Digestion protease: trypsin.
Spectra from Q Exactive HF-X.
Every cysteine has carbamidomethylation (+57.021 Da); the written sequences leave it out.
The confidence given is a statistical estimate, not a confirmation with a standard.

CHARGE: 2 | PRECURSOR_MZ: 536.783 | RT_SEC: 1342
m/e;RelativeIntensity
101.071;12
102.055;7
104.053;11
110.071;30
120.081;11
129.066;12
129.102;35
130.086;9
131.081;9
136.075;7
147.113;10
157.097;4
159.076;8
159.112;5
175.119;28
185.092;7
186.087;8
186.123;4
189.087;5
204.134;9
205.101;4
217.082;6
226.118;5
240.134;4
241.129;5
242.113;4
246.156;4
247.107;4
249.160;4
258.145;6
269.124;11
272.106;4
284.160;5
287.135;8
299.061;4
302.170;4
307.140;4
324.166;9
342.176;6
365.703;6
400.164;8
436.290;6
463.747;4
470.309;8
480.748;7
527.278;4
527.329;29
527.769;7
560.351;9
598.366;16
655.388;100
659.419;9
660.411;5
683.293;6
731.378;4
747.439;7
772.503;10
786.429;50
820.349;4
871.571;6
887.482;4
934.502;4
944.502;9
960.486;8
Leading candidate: GAGTMGAGPVVR [near certain]
Mods: none; Bond coverage: 8 of 11; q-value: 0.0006; Residues whose order the peaks leave open: G1-A2, P9-V11
Peak assignments: 101.07 = a2; 104.05 = imm. M; 129.07 = b2; 131.08 = int(GT-CO); 159.08 = int(GT); 175.12 = y1; 186.09 = b3; 226.12 = int(AGP); 269.12 = b4-H2O; 287.14 = b4; 400.16 = b5-H2O; 463.75 = y10-H2O++; 470.31 = y4; 527.33 = y5; 598.37 = y6; 655.39 = y7; 786.43 = y8; 887.48 = y9; 944.50 = y10